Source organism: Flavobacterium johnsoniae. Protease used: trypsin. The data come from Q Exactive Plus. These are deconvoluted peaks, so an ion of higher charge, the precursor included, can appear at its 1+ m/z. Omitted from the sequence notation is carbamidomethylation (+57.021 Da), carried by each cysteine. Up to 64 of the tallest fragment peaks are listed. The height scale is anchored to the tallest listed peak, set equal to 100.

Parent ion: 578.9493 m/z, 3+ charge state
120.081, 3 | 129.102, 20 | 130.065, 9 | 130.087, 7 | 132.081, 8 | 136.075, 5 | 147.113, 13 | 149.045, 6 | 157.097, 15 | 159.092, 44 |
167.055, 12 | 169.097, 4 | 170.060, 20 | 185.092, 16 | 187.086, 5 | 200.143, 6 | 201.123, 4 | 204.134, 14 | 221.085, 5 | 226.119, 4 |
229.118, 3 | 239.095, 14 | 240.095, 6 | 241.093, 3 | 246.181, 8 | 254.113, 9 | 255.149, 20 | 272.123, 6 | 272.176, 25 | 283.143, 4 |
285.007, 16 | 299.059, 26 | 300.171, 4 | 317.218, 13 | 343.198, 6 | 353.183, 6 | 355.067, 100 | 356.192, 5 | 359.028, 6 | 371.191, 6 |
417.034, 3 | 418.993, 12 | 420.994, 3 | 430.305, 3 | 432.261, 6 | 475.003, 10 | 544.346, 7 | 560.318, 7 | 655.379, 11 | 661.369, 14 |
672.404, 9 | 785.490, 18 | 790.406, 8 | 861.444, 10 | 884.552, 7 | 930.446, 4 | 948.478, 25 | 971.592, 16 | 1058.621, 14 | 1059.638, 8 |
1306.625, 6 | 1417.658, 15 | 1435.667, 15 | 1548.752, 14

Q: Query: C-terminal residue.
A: K = lysine.

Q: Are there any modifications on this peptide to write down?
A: No modification to report.

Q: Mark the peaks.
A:
| m/z | ion |
|---|---|
| 147.113 | y1+ |
| 246.181 | y2+ |
| 432.261 | y3+ |
| 560.318 | y5+ |
| 661.369 | y6+ |
| 790.406 | y7+ |
| 861.444 | y8+ |
| 948.478 | y9+ |
| 1306.625 | y12+ |
| 1435.667 | y13+ |
| 1548.752 | y14+ |
| 300.171 | b2+ |
| 129.102 | y1-H2O+ |
| 130.087 | y1-NH3+ |
| 1417.658 | y13-H2O+ |
| 272.176 | a2+ |
| 159.092 | immonium W |

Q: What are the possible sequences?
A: WLEDDKSAETGAWVK, confident

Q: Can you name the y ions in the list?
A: y1, y2, y3, y5, y6, y7, y8, y9, y12, y13 and y14.

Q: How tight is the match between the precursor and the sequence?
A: m/z calculated: 578.9493. Resulting error: 0.0 ppm.

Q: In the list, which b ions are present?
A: b2.

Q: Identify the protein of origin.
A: prolyl oligopeptidase (SAMN05444388_101632, A0A1M5GZK3), residues 45 to 59; it is shared, with other genes numbering 1.